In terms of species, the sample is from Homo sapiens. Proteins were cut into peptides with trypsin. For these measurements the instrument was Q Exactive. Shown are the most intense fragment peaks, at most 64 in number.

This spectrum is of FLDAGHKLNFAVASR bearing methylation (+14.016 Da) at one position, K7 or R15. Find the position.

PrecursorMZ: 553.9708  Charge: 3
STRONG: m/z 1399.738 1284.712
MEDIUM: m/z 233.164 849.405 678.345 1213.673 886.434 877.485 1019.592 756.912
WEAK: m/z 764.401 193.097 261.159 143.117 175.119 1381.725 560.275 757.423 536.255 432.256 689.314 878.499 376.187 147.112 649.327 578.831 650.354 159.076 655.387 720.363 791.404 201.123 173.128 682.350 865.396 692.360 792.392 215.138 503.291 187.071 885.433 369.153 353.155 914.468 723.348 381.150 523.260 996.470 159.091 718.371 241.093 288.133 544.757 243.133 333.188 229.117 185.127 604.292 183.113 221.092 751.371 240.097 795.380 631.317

For y1 at 175.119, y7 at 764.401 and y8 at 877.485, K7 gives a match and placement on R15 gives none. The modification resides on K7; written in full, FLDAGHK[Methyl]LNFAVASR.

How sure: 0.90
Assigned peaks:
ion	m/z
internal AS	159.076
y1	175.119
internal DA	187.071
internal LD-CO	201.123
internal LD	229.117
a2	233.164
b2	261.159
y3	333.188
b3	376.187
internal DAGH	381.150
y4	432.256
y5	503.291
y10++	578.831
y6	650.354
y14++	756.912
y7	764.401
y8	877.485
y9	1019.592
y11	1213.673
y12	1284.712
b13-NH3	1381.725
y13	1399.738